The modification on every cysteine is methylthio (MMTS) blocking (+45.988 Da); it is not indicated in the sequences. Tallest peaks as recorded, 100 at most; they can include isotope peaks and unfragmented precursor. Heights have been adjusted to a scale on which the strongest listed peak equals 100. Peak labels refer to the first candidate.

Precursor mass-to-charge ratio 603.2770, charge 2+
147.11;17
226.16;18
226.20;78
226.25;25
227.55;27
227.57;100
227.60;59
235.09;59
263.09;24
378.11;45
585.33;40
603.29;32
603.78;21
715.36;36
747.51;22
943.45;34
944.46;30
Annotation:
- y1, 147.11
- y6, 715.36
- y8, 943.45
- b2, 263.09
- b3, 378.11
- a2, 235.09
- y8+i, 944.46
Plausible peptides:
1. CLDIHNMSVK, highly likely, 85%
Modified residues: only the fixed ones
Monoisotopic mass: 1204.5403 Da
Share of listed intensity explained: 37%
Protein's organism: Homo sapiens
Order not fixed by the main ion series: C1-L2, H5-V9

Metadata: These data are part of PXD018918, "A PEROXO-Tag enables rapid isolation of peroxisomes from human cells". This sample is of Homo sapiens origin. Conditions of this sample: strain: HEK293T; material: whole-cell lysate; extract: none (whole-cell digest); pool: Control-PEROXO and HA-PEROXO cells combined, high pH fractionated. The peptides result from digestion with trypsin. The data come from Q Exactive HF-X.